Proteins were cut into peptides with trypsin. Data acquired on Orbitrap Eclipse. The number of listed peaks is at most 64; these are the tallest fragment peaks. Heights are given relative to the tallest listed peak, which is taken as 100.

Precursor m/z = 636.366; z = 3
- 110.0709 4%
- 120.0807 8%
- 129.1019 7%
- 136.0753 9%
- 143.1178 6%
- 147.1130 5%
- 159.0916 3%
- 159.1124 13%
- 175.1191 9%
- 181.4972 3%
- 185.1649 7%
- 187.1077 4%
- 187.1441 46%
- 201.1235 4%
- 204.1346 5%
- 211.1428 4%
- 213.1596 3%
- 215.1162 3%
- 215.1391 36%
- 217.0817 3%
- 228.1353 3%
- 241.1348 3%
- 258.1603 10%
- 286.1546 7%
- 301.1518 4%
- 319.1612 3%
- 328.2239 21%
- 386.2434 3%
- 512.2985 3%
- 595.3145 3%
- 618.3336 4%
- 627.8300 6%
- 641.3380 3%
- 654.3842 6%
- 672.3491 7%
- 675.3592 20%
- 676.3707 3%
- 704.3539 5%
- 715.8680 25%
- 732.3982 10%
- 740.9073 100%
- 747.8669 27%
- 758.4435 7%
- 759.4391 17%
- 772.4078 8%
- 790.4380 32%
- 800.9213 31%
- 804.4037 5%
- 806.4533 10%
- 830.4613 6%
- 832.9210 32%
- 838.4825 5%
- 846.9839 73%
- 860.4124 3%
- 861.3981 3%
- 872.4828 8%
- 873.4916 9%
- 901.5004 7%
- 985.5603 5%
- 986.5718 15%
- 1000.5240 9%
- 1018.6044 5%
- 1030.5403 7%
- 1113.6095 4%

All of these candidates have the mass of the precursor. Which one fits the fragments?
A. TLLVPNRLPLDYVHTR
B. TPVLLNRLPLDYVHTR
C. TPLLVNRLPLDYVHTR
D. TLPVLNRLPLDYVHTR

Candidate A. b and y ions that find a matching peak: 10 for A, 5 for B, 5 for C and 7 for D.

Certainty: 0.99
What each peak is: 740.9073 is y12++, 846.9839 is y14++, 187.1441 is a2, 215.1391 is b2, 790.4380 is y13++, 328.2239 is b3, 675.3592 is y5, 732.3982 is y12-NH3++, 258.1603 is y2-H2O, 1000.5240 is y8, 175.1191 is y1, 136.0753 is Y immonium, 185.1649 is int LV-CO, 1113.6095 is y9, 110.0709 is H immonium, 211.1428 is int LP, 213.1596 is int LV, 512.2985 is y4